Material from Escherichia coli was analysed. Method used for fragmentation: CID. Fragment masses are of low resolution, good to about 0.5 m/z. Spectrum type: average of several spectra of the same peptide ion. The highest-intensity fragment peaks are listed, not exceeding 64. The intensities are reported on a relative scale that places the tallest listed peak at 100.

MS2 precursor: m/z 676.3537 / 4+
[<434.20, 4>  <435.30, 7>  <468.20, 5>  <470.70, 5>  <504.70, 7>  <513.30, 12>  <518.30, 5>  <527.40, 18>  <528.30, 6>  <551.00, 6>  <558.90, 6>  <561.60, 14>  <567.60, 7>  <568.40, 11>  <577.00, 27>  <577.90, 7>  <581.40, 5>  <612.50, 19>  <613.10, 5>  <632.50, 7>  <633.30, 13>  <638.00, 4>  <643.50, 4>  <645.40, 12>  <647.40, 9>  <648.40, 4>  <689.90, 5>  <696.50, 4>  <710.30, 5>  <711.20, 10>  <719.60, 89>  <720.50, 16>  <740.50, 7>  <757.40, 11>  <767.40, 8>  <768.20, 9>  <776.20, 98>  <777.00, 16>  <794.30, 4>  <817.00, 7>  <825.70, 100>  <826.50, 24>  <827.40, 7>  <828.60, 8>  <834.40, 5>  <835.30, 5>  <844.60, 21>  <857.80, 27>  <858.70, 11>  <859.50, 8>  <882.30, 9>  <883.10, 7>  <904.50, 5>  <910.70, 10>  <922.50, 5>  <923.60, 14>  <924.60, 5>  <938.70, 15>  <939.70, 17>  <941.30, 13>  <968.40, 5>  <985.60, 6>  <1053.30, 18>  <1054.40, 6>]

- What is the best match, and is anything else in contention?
  MAQHTEQGGIVILTTHQPLNVAESK
Estimated confidence: 99%
Competing matches: -

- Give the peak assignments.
  434.20 = y4; 468.20 = b4; 527.40 = b10 2+; 577.00 = b11 2+; 612.50 = y11 2+; 633.30 = b12 2+; 647.40 = y6; 648.40 = y6 iso1; 719.60 = y13 2+; 757.40 = b21 3+; 776.20 = y14 2+; 825.70 = y15 2+; 882.30 = y16 2+; 910.70 = y17 2+; 922.50 = b9-H2O; 923.60 = b17 2+ or b9-NH3; 985.60 = y9